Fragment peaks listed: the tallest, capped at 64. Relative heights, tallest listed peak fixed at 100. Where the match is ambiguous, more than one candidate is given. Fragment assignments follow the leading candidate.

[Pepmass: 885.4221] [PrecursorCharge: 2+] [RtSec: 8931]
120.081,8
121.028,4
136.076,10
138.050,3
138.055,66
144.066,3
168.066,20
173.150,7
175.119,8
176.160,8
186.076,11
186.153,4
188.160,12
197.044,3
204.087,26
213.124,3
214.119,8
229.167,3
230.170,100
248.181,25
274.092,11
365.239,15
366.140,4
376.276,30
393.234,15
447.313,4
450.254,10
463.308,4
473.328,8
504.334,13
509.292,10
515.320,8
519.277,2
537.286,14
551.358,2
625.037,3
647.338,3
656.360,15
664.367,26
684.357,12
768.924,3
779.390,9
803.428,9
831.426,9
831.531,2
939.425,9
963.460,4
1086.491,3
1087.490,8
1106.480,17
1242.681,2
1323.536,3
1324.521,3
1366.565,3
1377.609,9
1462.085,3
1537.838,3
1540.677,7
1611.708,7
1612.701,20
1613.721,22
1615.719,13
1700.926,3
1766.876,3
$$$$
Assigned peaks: y1 +K[TMT6plex] at 376.276, y2 +A at 447.313, y3 +G at 504.334, y4 +C[Carbamidomethyl] at 664.367, y5 +D at 779.390, y6 +C[Carbamidomethyl] at 939.425, y7 +F at 1086.491, y10 +GSF at 1377.609, b1 +[TMT6plex]-Y at 393.234, b2 +G at 450.254, b3 +S at 537.286, b4 +F at 684.357, b5 +F at 831.426, b7 +C[Carbamidomethyl]D at 1106.480, b9 +C[Carbamidomethyl]G at 1323.536, y4-NH3 at 647.338, b3-H2O at 519.277, a1 at 365.239, a3 at 509.292, a4 at 656.360, a5 at 803.428, imm(F) at 120.081, imm(Y) at 136.076, cleaved tag at 230.170
Top hit: [TMT6plex]-YGSFFC[Carbamidomethyl]DC[Carbamidomethyl]GAK[TMT6plex]
P(correct): 99%
Mods: a TMT 6/10/11-plex tag on the N-terminus, carbamidomethylation on C6, carbamidomethylation on C8 and a TMT 6/10/11-plex tag on K11
Molecular formula: C73[13C]8H118N16[15N]2O22S2
Calculated mass: 1768.8319 Da
Cleavages seen: 10 of 10
Taxon: Homo sapiens
Measured neutral mass: 1768.830 Da

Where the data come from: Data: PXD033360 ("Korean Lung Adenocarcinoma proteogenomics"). This sample is of Homo sapiens origin. Conditions of this sample: material: lung tissue; clinical group: never-smoker lung adenocarcinoma without EGFR or ALK alteration; extract: tryptic peptides, high-pH reversed-phase fraction, global proteome; fraction: 10. Enzymatic digestion was performed using trypsin. MS2 spectra: HCD, acquired on Q Exactive.